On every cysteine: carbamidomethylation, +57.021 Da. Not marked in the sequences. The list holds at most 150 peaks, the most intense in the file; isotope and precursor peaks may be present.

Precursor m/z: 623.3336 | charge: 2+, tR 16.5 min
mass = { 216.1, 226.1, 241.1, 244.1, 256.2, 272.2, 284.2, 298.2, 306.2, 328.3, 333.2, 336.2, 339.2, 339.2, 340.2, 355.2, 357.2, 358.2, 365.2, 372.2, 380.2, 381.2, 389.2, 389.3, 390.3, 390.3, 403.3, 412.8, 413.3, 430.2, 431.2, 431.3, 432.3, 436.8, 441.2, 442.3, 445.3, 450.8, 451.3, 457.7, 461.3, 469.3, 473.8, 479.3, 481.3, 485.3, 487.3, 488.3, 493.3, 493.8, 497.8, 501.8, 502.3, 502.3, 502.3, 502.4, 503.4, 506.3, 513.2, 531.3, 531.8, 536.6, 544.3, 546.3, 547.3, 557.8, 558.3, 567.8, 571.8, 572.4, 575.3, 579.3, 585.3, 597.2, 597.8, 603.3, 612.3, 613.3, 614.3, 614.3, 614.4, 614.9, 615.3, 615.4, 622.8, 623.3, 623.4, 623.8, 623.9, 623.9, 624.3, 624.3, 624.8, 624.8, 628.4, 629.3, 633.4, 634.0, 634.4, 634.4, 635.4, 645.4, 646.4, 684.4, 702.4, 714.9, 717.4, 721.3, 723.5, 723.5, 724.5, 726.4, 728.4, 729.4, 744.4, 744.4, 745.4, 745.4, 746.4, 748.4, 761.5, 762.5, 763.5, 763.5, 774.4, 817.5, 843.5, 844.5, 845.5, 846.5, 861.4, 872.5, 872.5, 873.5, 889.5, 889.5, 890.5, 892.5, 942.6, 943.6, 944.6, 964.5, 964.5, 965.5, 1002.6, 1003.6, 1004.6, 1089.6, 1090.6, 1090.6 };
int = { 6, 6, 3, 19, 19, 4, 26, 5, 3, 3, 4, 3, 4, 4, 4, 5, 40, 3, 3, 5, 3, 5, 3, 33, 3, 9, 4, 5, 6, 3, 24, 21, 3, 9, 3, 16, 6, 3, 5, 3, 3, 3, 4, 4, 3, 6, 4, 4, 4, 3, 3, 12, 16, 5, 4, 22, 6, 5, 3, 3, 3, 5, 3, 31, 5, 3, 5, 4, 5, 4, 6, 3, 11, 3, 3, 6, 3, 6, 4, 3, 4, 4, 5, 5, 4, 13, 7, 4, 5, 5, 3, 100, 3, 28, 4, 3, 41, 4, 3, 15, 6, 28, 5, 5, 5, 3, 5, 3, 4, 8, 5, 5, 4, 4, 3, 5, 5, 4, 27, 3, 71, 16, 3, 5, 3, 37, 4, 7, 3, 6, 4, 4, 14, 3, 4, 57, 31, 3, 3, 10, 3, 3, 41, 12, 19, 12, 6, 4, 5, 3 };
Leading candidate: NELQQMIITR (confidence 0.99)
Modified residues: none
Formula: C52H92N16O17S
Theoretical neutral mass: 1244.6547 Da
Explained intensity: 34%
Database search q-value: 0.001
Species: Saccharomyces cerevisiae
Measured neutral mass: 1244.653 Da
Fragment ions: 761.5 = y6; 889.5 = y7; 633.4 = y5; 357.2 = b3; 389.3 = y3; 890.5 = y7 isotope; 502.4 = y4; 1002.6 = y8; 244.1 = b2; 762.5 = y6 isotope; 872.5 = y7-NH3; 1003.6 = y8 isotope; 501.8 = y8++; 585.3 = a5; 485.3 = b4; 613.3 = b5; 503.4 = y4 isotope; 226.1 = b2-H2O; 445.3 = y7++; 216.1 = a2; 726.4 = b6-H2O; 615.4 = y5-H2O; 340.2 = b3-NH3; 339.2 = b3-H2O; 358.2 = b3 isotope; 873.5 = y7-NH3 isotope; 390.3 = y3 isotope; 744.4 = b6

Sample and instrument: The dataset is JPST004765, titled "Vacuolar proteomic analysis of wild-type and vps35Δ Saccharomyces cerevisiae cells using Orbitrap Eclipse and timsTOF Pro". Sample from Saccharomyces cerevisiae. The sample: strain: BY4741; material: isolated vacuoles; genotype: vps35 deletion; time: stationary phase. The digestion used trypsin. Fragment masses are of low resolution, good to about 0.5 m/z.